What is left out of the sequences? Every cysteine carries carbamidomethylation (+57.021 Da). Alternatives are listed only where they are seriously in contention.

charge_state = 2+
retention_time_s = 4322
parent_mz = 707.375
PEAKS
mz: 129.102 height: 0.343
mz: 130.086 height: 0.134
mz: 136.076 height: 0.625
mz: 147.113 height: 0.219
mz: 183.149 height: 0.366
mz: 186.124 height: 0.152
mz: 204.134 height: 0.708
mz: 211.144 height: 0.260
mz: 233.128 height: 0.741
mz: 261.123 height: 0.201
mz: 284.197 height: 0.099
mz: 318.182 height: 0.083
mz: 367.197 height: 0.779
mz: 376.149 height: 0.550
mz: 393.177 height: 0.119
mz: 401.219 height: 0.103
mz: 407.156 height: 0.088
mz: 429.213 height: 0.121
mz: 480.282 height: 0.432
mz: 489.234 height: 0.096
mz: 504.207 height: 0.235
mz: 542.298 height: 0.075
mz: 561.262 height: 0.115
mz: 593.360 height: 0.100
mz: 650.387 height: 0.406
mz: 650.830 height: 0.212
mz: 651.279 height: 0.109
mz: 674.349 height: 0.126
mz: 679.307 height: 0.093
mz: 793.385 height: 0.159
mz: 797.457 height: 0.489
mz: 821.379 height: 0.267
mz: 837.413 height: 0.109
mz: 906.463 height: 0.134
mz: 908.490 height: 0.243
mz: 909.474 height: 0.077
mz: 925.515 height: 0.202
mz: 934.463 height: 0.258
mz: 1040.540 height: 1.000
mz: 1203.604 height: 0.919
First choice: LPYDQFGLLYGK
Est. probability: 0.99
Modifications: none | Formula: C69H100N14O18 | Backbone bonds with an ion: 11 of 11 | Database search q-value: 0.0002 | From protein: Scavenger receptor class B member 1 (LOC409228, A0A7M7MW32) | Protein positions: 210-221 | Observed mass: 1412.735 Da | Order not fixed by the main ion series: none
Fragment ions: y1 at 147.11, y2 at 204.13, y3 at 367.20, y4 at 480.28, y5 at 593.36, y6 at 650.39, y7 at 797.46, y8 at 925.52, y9 at 1040.54, y10 at 1203.60, y11 2+ at 650.83, b2 at 211.14, b4 at 489.23, b7 at 821.38, b8 at 934.46, y1-H2O at 129.10, y1-NH3 at 130.09, y2-H2O at 186.12, y8-NH3 at 908.49, a2 at 183.15, a7 at 793.39, int(PY-CO) at 233.13, int(PY) at 261.12, int(GLL) at 284.20, int(FGL) at 318.18, int(PYD) at 376.15, int(YDQ) at 407.16, int(PYDQ) at 504.21, int(PYDQF) at 651.28, imm Y at 136.08

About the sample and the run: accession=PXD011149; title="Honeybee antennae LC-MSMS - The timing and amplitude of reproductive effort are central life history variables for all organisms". Sample source (organism): Apis mellifera. Digestion enzyme: trypsin. Data were collected on Q Exactive.